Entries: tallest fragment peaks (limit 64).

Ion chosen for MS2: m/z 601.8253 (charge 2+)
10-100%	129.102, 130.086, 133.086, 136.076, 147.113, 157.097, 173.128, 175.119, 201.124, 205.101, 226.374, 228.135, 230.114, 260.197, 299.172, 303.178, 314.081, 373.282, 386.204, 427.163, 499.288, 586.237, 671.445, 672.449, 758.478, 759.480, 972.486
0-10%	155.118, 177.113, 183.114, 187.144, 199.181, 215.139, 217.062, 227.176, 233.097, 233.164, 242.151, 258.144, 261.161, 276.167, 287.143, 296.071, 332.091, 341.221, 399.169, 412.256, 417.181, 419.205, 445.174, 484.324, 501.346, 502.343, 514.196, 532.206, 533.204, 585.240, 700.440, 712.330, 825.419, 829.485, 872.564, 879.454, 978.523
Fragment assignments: 147.11 (y(1)+ +K); 260.20 (y(2)+ +I); 373.28 (y(3)+ +I); 671.45 (y(6)+ +AVQ); 758.48 (y(7)+ +S); 332.09 (b(3)+ +C[Pyro-carbamidomethyl]TS); 445.17 (b(4)+ +L); 532.21 (b(5)+ +S); 129.10 (y(1)-H2O+); 130.09 (y(1)-NH3+); 314.08 (b(3)-H2O+); 427.16 (b(4)-H2O+); 514.20 (b(5)-H2O+); 585.24 (b(6)-H2O+); 217.06 (a(2)+); 417.18 (a(4)+); 258.14 (int(SAV)); 299.17 (int(AVQ)); 341.22 (int(VQI)); 386.20 (int(SAVQ)); 412.26 (int(AVQI))
Ranked matches:
1. C[Pyro-carbamidomethyl]TSLSAVQIIK | 70%

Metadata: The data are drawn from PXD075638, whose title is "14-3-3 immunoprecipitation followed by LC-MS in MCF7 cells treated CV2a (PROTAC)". The sample analysed here came from Homo sapiens. The study tests whether a molecular glue-based PROTAC (CV2a), linking a 14-3-3/ERα stabilizer to a VHL ligand, stabilizes the 14-3-3/ERα complex in cells. MCF7 cells were treated with vehicle (DMSO) or 10 µM CV2a for 6 or 24 h, and endogenous 14-3-3 was immunoprecipitated and its interactors were profiled by label-free LC-MS/MS. Conditions of this sample: strain: MCF7; material: cells; extract: pan-14-3-3 immunoprecipitation. Proteins were cut into peptides with trypsin. MS2 spectra: HCD, acquired on Orbitrap Exploris 480.